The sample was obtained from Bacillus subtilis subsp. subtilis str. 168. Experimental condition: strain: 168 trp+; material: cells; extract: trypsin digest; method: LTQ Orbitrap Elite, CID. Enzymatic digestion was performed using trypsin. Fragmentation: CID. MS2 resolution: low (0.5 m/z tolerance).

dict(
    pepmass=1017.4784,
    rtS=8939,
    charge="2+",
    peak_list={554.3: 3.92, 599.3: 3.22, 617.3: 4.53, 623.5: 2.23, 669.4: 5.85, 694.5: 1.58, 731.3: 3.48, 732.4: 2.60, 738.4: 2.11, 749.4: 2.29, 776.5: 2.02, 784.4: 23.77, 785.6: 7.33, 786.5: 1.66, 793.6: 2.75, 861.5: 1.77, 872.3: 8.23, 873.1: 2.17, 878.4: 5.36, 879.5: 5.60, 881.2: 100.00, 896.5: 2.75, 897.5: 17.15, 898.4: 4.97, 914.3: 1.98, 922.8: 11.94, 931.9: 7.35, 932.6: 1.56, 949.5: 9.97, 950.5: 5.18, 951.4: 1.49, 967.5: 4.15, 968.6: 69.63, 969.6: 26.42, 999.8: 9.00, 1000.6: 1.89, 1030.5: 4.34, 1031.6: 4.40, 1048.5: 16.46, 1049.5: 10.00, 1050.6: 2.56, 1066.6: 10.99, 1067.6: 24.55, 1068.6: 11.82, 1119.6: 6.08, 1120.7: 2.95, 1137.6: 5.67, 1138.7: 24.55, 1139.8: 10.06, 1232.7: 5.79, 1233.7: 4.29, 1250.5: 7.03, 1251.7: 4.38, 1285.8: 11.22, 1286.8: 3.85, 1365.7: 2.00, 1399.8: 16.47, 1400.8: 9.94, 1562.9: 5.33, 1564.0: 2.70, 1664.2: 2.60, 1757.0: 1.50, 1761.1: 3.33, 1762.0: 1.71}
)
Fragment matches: y4 at 554.3, y5 at 669.4, y6 at 784.4, y7 at 897.5, y8 at 968.6, y9 at 1067.6, y10 at 1138.7, y11 at 1285.8, y12 at 1399.8, y13 at 1562.9, y15 at 1761.1, y15++ at 881.2, b7 at 749.4, b8 at 896.5, b9 at 967.5, b10 at 1066.6, b11 at 1137.6, b13 at 1365.7, b16 at 1757.0, y15-H2O++ at 872.3, y16-H2O++ at 922.8, b6-H2O at 617.3, b7-H2O at 731.3, b8-H2O at 878.4, b9-H2O at 949.5, b10-H2O at 1048.5, b11-H2O at 1119.6, b12-H2O at 1232.7, y6 isotope at 785.6, y7 isotope at 898.4, y8 isotope at 969.6, y9 isotope at 1068.6, y10 isotope at 1139.8, y11 isotope at 1286.8, y12 isotope at 1400.8, y13 isotope at 1564.0, y15 isotope at 1762.0
First choice: DGTPTYNFAVAIDDYLMK 99%
Elemental formula: C92H136N20O30S; Precursor mass error: -1.4 ppm; Explained intensity: 83%; Source protein: Glutamate--tRNA ligase (gltX, P22250); Location: 191-208; Order not fixed by the main ion series: D1-T3, P4-T5, Y15-L16, M17-K18